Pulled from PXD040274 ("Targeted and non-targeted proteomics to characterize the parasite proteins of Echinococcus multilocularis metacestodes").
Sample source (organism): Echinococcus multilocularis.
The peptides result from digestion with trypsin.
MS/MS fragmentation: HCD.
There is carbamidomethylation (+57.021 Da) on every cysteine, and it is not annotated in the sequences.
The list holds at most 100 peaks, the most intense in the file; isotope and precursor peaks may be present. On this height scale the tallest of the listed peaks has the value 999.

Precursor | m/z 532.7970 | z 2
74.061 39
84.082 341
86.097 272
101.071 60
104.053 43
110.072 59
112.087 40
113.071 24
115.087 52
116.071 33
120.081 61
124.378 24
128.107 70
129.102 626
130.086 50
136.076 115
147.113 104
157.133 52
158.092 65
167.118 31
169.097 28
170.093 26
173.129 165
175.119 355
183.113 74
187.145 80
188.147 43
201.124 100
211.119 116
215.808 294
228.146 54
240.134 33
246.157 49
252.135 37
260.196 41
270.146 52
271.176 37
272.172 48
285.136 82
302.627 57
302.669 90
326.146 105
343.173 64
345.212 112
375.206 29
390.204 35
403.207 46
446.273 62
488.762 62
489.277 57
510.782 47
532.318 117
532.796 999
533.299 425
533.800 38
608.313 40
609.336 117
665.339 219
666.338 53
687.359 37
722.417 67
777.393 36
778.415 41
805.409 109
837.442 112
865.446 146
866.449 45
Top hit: ARDIYGTLR
Conf.: firm, 99%
PTMs: none
Elemental formula: C46H77N15O14
Theoretical neutral mass: 1063.5774 Da
Precursor mass error: +1.9 ppm
Explained intensity: 44%
Protein match: Dynein light chain type 1 2 (EmuJ_000967000, A0A068YI72)
Location: 244-252
Order not shown by the fragments: A1-R2, G6-T7
Peak identities: y1+ +R at 175.119, y4+ +GTL at 446.273, y5+ +Y at 609.336, y6+ +I at 722.417, y7+ +D at 837.442, b2+ +AR at 228.146, b3+ +D at 343.173, b7+ at 777.393, y1-NH3+ at 158.092, y2-NH3+ at 271.176, y8-NH3++ at 488.762, b2-NH3+ at 211.119, b3-NH3+ at 326.146, p++ at 532.796, immonium T at 74.061, immonium L/I at 86.097, immonium R-NH3 at 112.087, immonium Y at 136.076, p++ 13C at 533.299, p++ 13C2 at 533.800